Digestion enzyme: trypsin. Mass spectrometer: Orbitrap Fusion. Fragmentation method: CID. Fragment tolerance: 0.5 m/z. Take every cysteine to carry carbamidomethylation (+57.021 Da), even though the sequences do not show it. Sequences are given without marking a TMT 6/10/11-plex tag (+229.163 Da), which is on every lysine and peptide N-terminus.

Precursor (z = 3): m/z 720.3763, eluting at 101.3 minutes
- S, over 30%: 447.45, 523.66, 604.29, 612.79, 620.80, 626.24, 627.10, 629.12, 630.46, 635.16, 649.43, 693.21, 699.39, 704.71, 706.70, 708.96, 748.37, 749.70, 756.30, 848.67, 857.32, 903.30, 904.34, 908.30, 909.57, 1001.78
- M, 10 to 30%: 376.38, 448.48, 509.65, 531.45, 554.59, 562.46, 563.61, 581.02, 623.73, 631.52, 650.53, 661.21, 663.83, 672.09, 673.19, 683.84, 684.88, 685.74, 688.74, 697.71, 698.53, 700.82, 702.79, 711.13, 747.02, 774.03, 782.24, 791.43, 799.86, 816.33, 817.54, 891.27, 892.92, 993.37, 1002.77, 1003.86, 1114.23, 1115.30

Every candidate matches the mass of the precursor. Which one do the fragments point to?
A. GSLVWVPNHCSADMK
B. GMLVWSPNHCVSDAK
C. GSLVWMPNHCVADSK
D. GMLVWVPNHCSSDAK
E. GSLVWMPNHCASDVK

B.

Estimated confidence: very high
Fragment ions: 857.32: b13^2+; 649.43: y4; 447.45: y2; 748.37: y5; 706.70: b10^2+; 903.30: b6; 629.12: y9^2+; 908.30: y6; 630.46: b4; 523.66: y7^2+; 626.24: b9^2+; 904.34: b6 13C; 816.33: b5; 376.38: y1; 892.92: b14^2+; 562.46: y3; 747.02: b11-H2O^2+; 650.53: y4 13C; 799.86: b12^2+; 631.52: b4 13C; 448.48: y2 13C; 531.45: b3